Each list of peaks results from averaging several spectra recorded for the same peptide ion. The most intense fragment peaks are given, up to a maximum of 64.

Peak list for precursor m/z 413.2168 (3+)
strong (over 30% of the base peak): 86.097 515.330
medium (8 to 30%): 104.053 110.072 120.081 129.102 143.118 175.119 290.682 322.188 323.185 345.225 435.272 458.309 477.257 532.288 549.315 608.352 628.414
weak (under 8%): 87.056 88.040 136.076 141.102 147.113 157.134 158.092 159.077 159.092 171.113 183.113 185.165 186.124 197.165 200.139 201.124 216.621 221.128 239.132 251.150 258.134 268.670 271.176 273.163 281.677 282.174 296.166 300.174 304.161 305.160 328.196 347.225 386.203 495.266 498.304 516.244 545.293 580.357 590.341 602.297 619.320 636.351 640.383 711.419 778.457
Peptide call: MKLNDSNLFR (near certain, 99%)
PTMs: none; Chemical formula: C53H88N16O16S; Matched intensity: 45%; Bond coverage: 5 of 9; Source protein: Succinate-semialdehyde dehydrogenase [NADP(+)] GabD (gabD, P25526); Residues: 1-10; Species: Escherichia coli
Assigned peaks:
175.119: y1
322.188: y2
435.272: y3
549.315: y4
636.351: y5
602.297: b5
158.092: y1-NH3
305.160: y2-NH3
532.288: y4-NH3
619.320: y5-NH3
545.293: y9-NH3++
86.097: L/I immonium
87.056: N immonium
88.040: D immonium
104.053: M immonium
120.081: F immonium
323.185: y2 iso1

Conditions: Biological source: Escherichia coli. Ion dissociation was performed by HCD.